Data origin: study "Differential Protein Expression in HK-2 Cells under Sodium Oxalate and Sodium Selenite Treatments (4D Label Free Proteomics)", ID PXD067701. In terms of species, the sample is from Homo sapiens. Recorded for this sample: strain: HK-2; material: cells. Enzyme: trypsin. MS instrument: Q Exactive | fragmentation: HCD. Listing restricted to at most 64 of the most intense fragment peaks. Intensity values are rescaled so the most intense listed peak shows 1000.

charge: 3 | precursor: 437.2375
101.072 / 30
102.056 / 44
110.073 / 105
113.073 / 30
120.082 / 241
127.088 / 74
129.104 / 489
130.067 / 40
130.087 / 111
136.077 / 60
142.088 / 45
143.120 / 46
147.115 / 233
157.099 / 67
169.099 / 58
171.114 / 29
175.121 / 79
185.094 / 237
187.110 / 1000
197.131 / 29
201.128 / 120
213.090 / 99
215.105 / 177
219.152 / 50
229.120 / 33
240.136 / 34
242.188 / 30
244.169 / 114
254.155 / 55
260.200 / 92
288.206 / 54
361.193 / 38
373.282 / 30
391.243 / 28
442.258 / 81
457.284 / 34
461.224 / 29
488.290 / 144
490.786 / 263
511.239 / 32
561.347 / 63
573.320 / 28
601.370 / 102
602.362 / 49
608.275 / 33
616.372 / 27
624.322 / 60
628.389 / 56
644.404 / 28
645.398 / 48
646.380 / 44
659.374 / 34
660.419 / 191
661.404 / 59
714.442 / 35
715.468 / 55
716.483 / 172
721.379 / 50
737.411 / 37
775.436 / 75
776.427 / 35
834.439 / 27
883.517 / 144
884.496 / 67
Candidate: DVDPPEHFILK
Chance of being right: 0.99
PTMs: none | Elemental formula: C61H92N14O18 | Calculated mass: 1308.6714 Da | Intensity explained: 58% | From protein: Arginase-2, mitochondrial (ARG2, P78540) | Residues: 200-210 | Residues whose order the peaks leave open: D1-V2, P5-F8
Explained peaks: 147.12 is y1; 260.20 is y2; 373.28 is y3; 883.52 is y7; 442.26 is y7++; 490.79 is y8++; 215.11 is b2; 129.10 is y1-H2O; 130.09 is y1-NH3; 242.19 is y2-H2O; 187.11 is a2; 185.09 is DP-CO internal; 213.09 is DP internal; 511.24 is PEHF internal; 624.32 is PEHFI internal; 721.38 is PPEHFI internal; 102.06 is imm(E); 110.07 is imm(H); 120.08 is imm(F)